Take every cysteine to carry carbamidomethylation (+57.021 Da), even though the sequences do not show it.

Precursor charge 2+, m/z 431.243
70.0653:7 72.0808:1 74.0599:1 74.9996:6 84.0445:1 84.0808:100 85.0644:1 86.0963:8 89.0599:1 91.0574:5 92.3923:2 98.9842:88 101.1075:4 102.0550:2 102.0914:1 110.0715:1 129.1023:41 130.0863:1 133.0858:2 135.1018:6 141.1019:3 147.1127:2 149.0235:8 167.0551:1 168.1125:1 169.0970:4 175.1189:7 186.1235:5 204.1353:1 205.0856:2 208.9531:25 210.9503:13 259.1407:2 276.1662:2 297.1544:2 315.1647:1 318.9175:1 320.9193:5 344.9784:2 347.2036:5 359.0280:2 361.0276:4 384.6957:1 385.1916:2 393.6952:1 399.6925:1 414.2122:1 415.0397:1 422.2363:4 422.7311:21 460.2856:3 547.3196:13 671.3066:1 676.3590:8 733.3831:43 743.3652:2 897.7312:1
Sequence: KGESLATR, 0.99
Modifications: none | Monoisotopic mass: 860.4716 Da | Observed mass: 860.471 Da | Order not fixed by the main ion series: none
Matched peaks:
84.08 imm(K-NH3)
733.38 y7
422.73 prec-NH3²⁺
547.32 y5
86.10 imm(L/I)
676.36 y6
175.12 y1
347.20 y3
186.12 b2
169.10 b2-NH3
101.11 a1
422.24 prec-H2O²⁺
460.29 y4
259.14 y2-NH3
297.15 b3-H2O
102.06 imm(E)
276.17 y2
74.06 imm(T)
84.04 imm(E-H2O)
168.11 b2-H2O
315.16 b3

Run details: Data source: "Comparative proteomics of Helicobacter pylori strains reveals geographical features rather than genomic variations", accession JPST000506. Sample details: organism: Helicobacter pylori. Enzyme: trypsin.